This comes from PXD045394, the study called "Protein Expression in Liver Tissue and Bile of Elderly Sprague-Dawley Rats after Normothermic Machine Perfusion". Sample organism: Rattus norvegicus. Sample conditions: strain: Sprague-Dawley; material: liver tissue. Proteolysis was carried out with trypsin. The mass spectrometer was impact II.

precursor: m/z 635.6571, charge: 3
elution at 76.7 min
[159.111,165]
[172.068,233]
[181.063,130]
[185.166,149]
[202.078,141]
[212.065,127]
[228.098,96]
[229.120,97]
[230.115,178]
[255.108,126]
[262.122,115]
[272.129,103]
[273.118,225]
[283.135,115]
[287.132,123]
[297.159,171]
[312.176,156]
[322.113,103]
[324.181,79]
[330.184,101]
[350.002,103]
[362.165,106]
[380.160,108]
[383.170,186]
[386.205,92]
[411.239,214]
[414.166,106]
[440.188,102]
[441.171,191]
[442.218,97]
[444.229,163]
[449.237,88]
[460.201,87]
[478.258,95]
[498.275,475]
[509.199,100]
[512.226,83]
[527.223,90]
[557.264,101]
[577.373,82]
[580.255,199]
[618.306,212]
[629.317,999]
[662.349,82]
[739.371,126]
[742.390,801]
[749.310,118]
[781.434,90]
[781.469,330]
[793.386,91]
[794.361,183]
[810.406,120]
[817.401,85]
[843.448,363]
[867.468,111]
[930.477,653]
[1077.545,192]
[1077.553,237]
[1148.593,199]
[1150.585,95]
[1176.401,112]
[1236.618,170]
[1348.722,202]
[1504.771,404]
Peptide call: GNTQGVISAFSTIMSVHR - 0.99
Chemical formula: C81H133N25O26S; Precursor error: -4.2 ppm; Explained intensity: 57%; Bonds covered: 14 of 17
Interpreted peaks: y2 at 312.176 | y3 at 411.239 | y4 at 498.275 | y5 at 629.317 | y6 at 742.390 | y7 at 843.448 | y8 at 930.477 | y9 at 1077.553 | y10 at 1148.593 | y11++ at 618.306 | y12 at 1348.722 | y14 at 1504.771 | y16++ at 867.468 | b2 at 172.068 | b3 at 273.118 | b6 at 557.264 | b3-H2O at 255.108 | b4-H2O at 383.170 | b5-H2O at 440.188 | b5-NH3 at 441.171 | b8-H2O at 739.371 | b9-H2O at 810.406 | internal-TQG at 287.132 | internal-FSTI at 449.237